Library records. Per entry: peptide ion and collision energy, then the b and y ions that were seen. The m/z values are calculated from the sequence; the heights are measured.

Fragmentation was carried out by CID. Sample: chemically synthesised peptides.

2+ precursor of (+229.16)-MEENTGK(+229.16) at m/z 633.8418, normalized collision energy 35
324.698; 10 [y4(2+)] | 361.211; 47 [b1] | 376.276; 49 [y1] | 389.219; 10 [y5(2+)] | 433.297; 84 [y2] | 453.740; 6 [y6(2+)] | 490.253; 88 [b2] | 534.345; 53 [y3] | 619.296; 81 [b3] | 648.388; 70 [y4] |
733.339; 25 [b4] | 777.430; 92 [y5] | 834.386; 31 [b5] | 891.408; 26 [b6] | 906.473; 100 [y6]

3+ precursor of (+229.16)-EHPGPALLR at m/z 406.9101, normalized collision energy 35
175.119; 3 [y1] | 248.639; 5 [b2(2+)] | 285.192; 30 [y5(2+)] | 288.203; 2 [y2] | 297.166; 4 [b3(2+)] | 325.677; 23 [b4(2+)] | 359.213; 4 [b1] | 362.229; 100 [y7(2+)] | 374.203; 1 [b5(2+)] | 466.264; 3 [b7(2+)] |
472.324; 3 [y4] | 496.272; 95 [b2] | 522.806; 3 [b8(2+)] | 569.377; 26 [y5] | 626.398; 7 [y6] | 650.346; 3 [b4] | 723.451; 2 [y7]

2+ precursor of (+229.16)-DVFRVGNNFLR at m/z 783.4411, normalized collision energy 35
288.203; 1 [y2] | 345.197; 6 [b1] | 435.271; 1 [y3] | 444.266; 2 [b2] | 549.314; 2 [y4] | 561.812; 2 [y9(2+)] | 566.309; 3 [b8(2+)] | 591.334; 2 [b3] | 611.346; 100 [y10(2+)] | 639.843; 5 [b9(2+)] |
663.357; 1 [y5] | 696.385; 11 [b10(2+)] | 720.379; 6 [y6] | 747.435; 4 [b4] | 819.447; 8 [y7] | 1017.568; 2 [b7] | 1131.611; 1 [b8] | 1221.685; 3 [y10] | 1278.679; 3 [b9] | 1391.763; 10 [b10]

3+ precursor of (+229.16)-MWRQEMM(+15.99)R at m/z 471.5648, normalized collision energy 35
352.199; 100 [b3(2+)] | 416.228; 33 [b4(2+)] | 453.195; 67 [y3] | 480.750; 67 [b5(2+)] | 546.270; 67 [b6(2+)] | 547.290; 33 [b2] | 619.788; 100 [b7(2+)]